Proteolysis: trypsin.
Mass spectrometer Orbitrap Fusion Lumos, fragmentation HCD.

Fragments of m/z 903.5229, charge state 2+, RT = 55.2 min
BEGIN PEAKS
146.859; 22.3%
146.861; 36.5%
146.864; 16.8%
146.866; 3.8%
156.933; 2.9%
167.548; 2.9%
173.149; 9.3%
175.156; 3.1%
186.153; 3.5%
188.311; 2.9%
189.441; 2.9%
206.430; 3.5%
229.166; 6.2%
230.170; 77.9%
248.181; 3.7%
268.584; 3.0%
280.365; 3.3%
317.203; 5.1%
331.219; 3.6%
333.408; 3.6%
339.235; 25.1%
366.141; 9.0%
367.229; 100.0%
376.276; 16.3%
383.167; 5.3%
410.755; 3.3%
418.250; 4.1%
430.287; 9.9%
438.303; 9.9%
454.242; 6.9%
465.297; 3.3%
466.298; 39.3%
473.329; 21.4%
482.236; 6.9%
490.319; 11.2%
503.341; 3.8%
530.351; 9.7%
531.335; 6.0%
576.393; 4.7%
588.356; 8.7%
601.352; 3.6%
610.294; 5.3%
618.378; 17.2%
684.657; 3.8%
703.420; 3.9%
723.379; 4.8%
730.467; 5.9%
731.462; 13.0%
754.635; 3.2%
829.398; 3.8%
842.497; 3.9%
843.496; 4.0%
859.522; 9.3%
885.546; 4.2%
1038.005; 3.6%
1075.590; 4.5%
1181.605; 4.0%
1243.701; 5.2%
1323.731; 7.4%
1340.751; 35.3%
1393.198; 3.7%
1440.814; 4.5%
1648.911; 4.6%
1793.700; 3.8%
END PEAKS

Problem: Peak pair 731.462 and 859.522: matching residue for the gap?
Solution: With a residue mass of 128.059, glutamine (Q) matches the gap of 128.060.

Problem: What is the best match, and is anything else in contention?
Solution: (tmt)-HVPGGGNVQIQNK(tmt)
Est. probability: 0.99

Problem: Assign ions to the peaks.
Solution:
367.229  b(1)
230.170  intact tag
466.298  b(2)
1340.751  y(11)
339.235  a(1)
618.378  y(3)
376.276  y(1)
731.462  y(4)
490.319  y(2)
438.303  a(2)
859.522  y(5)
1323.731  y(11)-NH3
482.236  internal-PGGGNV
383.167  internal-PGGGN
1243.701  y(10)
1075.590  b(9)
843.496  y(5)-NH3 13C
842.497  y(5)-NH3
601.352  y(3)-NH3

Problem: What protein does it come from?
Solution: Microtubule-associated protein 4 (MAP4, P27816, Homo sapiens), residues 1016 to 1028 (shared; other genes: 1).

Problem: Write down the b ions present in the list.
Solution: b1, b2 and b9.

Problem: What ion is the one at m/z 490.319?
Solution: You are looking at y(2) at m/z 490.319, which corresponds to the last 2 residues (NK), charge 1+.

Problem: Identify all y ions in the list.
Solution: y1, y2, y3, y4, y5, y10 and y11.